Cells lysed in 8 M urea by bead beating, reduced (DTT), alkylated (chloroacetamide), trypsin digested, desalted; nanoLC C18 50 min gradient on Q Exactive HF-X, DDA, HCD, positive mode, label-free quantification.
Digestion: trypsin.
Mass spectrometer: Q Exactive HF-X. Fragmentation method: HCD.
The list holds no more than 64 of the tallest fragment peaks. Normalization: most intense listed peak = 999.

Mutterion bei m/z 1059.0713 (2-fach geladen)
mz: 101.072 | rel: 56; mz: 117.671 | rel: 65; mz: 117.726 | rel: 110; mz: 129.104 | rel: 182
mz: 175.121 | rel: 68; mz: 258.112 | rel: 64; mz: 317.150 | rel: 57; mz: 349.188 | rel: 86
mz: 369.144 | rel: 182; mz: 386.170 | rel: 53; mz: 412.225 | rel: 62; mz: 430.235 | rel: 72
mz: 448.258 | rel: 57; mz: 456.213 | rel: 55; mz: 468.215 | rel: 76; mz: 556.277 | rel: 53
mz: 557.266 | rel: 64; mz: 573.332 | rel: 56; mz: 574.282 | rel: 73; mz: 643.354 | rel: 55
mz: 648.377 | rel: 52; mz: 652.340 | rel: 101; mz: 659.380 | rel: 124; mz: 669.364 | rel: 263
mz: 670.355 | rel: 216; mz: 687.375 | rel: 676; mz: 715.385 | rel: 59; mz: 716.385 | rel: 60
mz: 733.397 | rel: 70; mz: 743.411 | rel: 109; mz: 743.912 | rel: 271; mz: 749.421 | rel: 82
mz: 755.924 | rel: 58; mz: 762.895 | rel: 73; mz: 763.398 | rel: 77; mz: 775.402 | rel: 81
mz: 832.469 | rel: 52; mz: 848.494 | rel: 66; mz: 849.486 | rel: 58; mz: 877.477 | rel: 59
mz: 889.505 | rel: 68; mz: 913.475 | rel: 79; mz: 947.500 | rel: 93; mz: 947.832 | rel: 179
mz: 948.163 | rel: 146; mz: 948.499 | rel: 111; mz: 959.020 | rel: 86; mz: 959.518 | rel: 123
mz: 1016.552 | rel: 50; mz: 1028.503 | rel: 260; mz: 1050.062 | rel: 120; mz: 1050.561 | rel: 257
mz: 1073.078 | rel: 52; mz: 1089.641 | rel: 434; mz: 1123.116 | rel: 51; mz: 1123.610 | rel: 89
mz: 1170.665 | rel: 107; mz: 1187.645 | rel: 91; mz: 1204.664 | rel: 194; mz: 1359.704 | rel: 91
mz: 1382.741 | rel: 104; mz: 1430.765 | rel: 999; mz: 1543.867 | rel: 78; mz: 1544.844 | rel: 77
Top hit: KETNTLPEN[Deamidated]GAIVTSIVSSR (very strong)
Modified residues: deamidation on N9; Elemental formula: C89H153N25O34; Theoretical neutral mass: 2116.1012 Da; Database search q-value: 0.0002; Measured neutral mass: 2116.128 Da; Stretches of unproven order: K1-T5, P7-E8, G10-I12, S15-I16
Peak labels:
mz,ion
175.12,y1
349.19,y3
448.26,y4
648.38,y6
749.42,y7
848.49,y8
1089.64,y11
1204.66,y12
1430.77,y14
1543.87,y15
687.38,b6
913.48,b8
1028.50,b9
1187.65,y12-17
456.21,b4-17
556.28,b5-18
557.27,b5-17
669.36,b6-18
670.36,b6-17
659.38,a6
1050.06,precursor-18^2+
1050.56,precursor-17^2+
317.15,internal-TNT
430.24,internal-TNTL